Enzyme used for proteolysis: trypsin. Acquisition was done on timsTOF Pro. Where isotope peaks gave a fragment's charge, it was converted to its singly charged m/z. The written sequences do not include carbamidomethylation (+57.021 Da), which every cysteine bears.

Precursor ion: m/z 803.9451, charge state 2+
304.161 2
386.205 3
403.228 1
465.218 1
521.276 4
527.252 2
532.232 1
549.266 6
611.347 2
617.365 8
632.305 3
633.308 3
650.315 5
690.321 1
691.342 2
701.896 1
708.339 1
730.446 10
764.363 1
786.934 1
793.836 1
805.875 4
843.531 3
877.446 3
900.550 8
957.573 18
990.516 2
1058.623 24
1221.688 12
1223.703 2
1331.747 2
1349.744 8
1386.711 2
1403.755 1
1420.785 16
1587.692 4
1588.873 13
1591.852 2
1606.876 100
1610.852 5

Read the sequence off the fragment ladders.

Taking the precursor at m/z 803.9451 with its charge of 2+, we get a neutral mass of 1605.876 Da.

The y ladder begins at 19.018 (water plus a proton) and is read from the C-terminus:
y2 304.161: +285.143 = a gap consistent with E + R, or V + W
y3 403.228: +99.067 = V
y? 617.365: +214.137 = a gap consistent with L/I + T
y? 730.446: +113.081 = L/I
y? 843.531: +113.085 = L/I
y? 900.550: +57.019 = G
y? 957.573: +57.023 = G
y? 1058.623: +101.050 = T
y? 1221.688: +163.065 = Y
y? 1349.744: +128.056 = Q
y? 1420.785: +71.041 = A
Intact peptide (MH+) less the final y ion: 186.10 = a gap consistent with W, or S + V

Beginning at a proton (1.007), read the b ions from the N-terminus:
b? 386.205: +385.198 = a gap, left open
b? 549.266: +163.061 = Y
b? 650.315: +101.049 = T
b? 764.363: +114.048 = maybe N, or G + G
b? 877.446: +113.083 = L/I
b? 990.516: +113.070 = L/I

Result: <186.10>AQYTGGLL<214.137>V<285.143>, incomplete where a mass is shown. Mass does not tell L from I, so L stands for either.

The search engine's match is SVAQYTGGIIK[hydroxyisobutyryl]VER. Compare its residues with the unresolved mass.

The gap of 186.10 is SV, calculated 186.100.
The gap of 214.137 is K[hydroxyisobutyryl], calculated 214.132.
The gap of 285.143 is ER, calculated 285.144.
The peptide's calculated mass is 1605.873 Da.

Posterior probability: 0.90
Fragment annotation:
m/z 304.16: y2
m/z 403.23: y3
m/z 617.37: y4
m/z 730.45: y5
m/z 843.53: y6
m/z 900.55: y7
m/z 957.57: y8
m/z 1058.62: y9
m/z 1221.69: y10
m/z 611.35: y10 2+
m/z 1349.74: y11
m/z 1420.79: y12
m/z 386.21: b4
m/z 549.27: b5
m/z 650.32: b6
m/z 764.36: b8
m/z 877.45: b9
m/z 990.52: b10
m/z 1331.75: y11-H2O
m/z 1403.76: y12-NH3
m/z 701.90: y12-H2O 2+
m/z 532.23: b5-NH3
m/z 632.31: b6-H2O
m/z 690.32: b7-NH3
m/z 521.28: a5
m/z 1606.88: p